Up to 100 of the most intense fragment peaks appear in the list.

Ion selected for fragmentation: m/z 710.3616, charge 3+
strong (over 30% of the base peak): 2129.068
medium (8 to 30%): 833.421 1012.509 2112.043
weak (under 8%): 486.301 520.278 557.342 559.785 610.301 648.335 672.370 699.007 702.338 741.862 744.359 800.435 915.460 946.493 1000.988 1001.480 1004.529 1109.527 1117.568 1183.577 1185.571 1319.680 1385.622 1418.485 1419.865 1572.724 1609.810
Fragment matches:
486.301 y4
557.342 y5 +A
672.370 y6 +D
800.435 y8 +GA
915.460 y9 +D
1012.509 y10 +P
1183.577 y12 +GN
1609.810 y16
1000.988 y19++ +DYL
520.278 b4
648.335 b5 +Q
833.421 b7 +GQ
946.493 b8 +I
1117.568 b10 +GN
1572.724 b15
1109.527 y11-NH3
2129.068 precursor
Proposed sequence: KDYLQGQIGNPDGADAPNKK 99%
Mods: none; Elemental formula: C91H145N27O32; Precursor mass error: +3.8 ppm; Explained intensity: 80%; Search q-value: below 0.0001

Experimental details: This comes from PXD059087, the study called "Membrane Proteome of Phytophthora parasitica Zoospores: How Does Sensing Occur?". The sample is from Phytophthora nicotianae. Sample conditions: material: zoospore flagella membrane fraction; time: zoospore stage; medium: V8 liquid medium, then 2% water agar for 7 days, zoospores released in water; extract: membrane-enriched (Mem-PER), SDS-PAGE gel band in-gel tryptic digest. Digestion protease: trypsin. The mass spectrometer used for acquisition was timsTOF Pro.